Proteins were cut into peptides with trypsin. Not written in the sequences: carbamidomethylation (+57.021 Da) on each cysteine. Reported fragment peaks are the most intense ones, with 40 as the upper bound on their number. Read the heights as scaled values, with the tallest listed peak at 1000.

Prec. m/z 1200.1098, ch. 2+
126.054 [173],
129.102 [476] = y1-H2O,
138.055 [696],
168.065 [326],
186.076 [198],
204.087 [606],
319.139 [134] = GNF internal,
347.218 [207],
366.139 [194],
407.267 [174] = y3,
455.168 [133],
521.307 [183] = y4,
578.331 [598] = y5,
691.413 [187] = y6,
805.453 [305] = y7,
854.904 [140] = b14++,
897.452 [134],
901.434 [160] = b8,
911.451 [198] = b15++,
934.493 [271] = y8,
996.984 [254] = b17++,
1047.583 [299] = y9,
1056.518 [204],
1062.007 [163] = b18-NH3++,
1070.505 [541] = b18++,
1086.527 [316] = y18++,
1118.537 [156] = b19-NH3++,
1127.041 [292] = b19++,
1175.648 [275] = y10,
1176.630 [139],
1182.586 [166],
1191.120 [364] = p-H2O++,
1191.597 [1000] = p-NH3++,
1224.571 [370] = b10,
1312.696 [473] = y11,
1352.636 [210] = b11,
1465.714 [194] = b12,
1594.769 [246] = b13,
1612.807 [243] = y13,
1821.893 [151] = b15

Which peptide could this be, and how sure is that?
KVNESTQNWHQLENIGNFIK (prob. 99%)